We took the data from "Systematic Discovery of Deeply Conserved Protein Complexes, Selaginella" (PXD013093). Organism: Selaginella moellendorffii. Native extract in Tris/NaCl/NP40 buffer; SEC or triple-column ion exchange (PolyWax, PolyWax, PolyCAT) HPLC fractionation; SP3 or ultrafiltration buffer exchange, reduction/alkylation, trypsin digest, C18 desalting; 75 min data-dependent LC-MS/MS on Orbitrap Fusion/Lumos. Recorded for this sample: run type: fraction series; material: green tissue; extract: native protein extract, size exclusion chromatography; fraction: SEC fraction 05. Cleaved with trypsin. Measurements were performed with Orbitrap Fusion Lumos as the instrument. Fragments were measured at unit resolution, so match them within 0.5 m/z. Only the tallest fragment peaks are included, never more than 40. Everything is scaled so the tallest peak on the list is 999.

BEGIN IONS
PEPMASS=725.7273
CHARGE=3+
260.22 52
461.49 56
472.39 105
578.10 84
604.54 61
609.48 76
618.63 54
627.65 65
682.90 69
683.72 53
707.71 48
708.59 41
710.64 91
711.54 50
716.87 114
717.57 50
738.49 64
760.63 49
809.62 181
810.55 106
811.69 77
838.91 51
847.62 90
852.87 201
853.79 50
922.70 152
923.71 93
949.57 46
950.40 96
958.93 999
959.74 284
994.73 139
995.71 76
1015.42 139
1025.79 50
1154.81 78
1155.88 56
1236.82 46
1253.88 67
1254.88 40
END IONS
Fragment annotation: y4 = 472.39, y5 = 609.48, y6 = 738.49, y7 = 809.62, y8 = 922.70, b6 = 710.64, b7 = 811.69, b9 = 1025.79, b10 = 1154.81, b10++ = 578.10, b11 = 1253.88, b11++ = 627.65, b15++ = 852.87, b17++ = 958.93, b18++ = 1015.42, b11-NH3 = 1236.82, b11-H2O++ = 618.63, b6 isotope = 711.54, y7 isotope = 810.55, y8 isotope = 923.71, b10 isotope = 1155.88, b11 isotope = 1254.88
Candidate peptides:
1) ERLPTITVDEVLAEHPDIK (0.99)
Modifications: none
Monoisotopic mass: 2174.1583 Da
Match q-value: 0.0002
From protein: Uncharacterized protein (SELMODRAFT_233415, D8S8T4)
Protein's organism: Selaginella moellendorffii